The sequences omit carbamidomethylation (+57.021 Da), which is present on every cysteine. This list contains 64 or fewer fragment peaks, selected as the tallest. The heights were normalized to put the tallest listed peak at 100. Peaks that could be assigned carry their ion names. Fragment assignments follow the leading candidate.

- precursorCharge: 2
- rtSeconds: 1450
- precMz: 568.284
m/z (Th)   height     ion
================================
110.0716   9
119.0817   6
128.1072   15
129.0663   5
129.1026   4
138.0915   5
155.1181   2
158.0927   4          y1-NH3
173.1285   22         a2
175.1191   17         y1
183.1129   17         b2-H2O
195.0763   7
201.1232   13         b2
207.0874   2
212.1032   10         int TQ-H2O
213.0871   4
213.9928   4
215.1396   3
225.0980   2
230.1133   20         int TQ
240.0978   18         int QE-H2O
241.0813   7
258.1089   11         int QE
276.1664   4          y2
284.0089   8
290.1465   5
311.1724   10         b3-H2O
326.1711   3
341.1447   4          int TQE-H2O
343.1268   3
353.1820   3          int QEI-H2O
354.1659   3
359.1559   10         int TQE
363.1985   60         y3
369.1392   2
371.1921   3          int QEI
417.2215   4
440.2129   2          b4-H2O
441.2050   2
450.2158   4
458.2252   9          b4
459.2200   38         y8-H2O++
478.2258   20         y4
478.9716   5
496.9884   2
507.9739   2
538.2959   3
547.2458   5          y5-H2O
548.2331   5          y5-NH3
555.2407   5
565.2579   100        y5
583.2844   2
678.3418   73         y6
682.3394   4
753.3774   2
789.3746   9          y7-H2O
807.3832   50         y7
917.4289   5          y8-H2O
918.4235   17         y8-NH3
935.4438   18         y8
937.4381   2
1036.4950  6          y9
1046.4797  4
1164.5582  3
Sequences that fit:
1. VTQEISDSTR, confident, 99%
Modified residues: none | Elemental formula: C45H78N14O20 | Calculated monoisotopic mass: 1134.5517 Da | Matched intensity: 81% | Backbone bonds with an ion: 9 of 9 | Protein's organism: Homo sapiens | Order not shown by the fragments: none

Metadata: Species sampled: Homo sapiens. Fragmentation by HCD.